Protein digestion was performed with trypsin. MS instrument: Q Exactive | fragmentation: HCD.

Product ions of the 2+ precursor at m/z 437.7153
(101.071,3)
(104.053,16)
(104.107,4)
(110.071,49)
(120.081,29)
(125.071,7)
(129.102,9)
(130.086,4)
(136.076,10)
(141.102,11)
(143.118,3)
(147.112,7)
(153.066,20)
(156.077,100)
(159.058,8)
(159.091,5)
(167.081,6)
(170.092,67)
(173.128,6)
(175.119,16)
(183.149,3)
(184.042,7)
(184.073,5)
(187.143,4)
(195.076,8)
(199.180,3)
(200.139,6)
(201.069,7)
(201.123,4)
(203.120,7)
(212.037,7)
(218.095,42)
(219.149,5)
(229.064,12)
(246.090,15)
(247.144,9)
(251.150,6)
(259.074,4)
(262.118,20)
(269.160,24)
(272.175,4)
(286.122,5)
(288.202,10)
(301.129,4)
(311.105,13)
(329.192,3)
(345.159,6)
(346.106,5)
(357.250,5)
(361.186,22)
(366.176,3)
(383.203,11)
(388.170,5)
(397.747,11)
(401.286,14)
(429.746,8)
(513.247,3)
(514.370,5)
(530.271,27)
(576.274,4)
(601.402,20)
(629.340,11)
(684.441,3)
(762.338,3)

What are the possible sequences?
NMVFNLH
Assignment confidence: secure, 98%

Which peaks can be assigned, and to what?
156.08 (y1) | 269.16 (y2) | 383.20 (y3) | 530.27 (y4) | 629.34 (y5) | 246.09 (b2) | 345.16 (b3) | 251.15 (y2-H2O) | 366.18 (y3-NH3) | 513.25 (y4-NH3) | 229.06 (b2-NH3) | 218.10 (a2) | 219.15 (int VF-CO) | 247.14 (int VF) | 262.12 (int FN) | 361.19 (int VFN) | 104.05 (immonium M) | 110.07 (immonium H) | 120.08 (immonium F)

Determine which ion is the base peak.
The peak at m/z 156.077 comes from y1, that is, the last residue (H), charge 1+.

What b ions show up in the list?
b2 and b3.

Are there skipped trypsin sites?
No missed sites.